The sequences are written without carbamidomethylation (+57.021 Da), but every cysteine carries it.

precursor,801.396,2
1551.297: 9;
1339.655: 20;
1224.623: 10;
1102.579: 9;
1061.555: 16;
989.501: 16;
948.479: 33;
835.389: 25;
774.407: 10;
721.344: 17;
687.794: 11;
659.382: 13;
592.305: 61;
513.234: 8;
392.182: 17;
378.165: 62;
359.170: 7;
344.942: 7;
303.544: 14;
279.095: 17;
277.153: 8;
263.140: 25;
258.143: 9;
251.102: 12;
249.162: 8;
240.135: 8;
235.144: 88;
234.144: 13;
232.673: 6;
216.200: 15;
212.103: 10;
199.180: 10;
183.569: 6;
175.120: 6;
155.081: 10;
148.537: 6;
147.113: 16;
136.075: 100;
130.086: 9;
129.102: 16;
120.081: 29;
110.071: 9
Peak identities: imm Y = 136.075 | a2 = 235.144 | b3 = 378.165 | y5 = 592.305 | y8 = 948.479 | imm F = 120.081 | b2 = 263.140 | y7 = 835.389 | y11 = 1339.655 | DY internal = 279.095 | y6 = 721.344 | DYL internal = 392.182 | y9 = 1061.555 | y1 = 147.113 | y1-H2O = 129.102 | y2 = 234.144 | DY-CO internal = 251.102 | PN internal = 212.103 | y10 = 1224.623 | y1-NH3 = 130.086 | YL internal = 277.153 | PNF internal = 359.170
Candidate: YVDYLLNEPNFSK
Certainty: 99%
PTMs: none | Monoisotopic mass: 1600.7773 Da | Share of listed intensity explained: 76% | Backbone bonds with an ion: 9 of 12 | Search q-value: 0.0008 | Organism: Anncaliia algerae | Neutral mass: 1600.777 Da

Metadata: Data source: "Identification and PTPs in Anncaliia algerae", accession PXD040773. Sample species: Anncaliia algerae. The study sought new polar tube proteins of the microsporidian Anncaliia algerae. Polar tubes were purified from germinated spores, and their proteins were extracted in three ways (total extract, SDS extract, and sequential SDS then DTT extract) and identified by LC-MS/MS. Conditions of this sample: material: purified polar tubes from germinated spores; extract: total extract: 2.5% SDS with 100 mM DTT. Digestion enzyme: trypsin. Instrument: Q Exactive HF; fragmentation: HCD.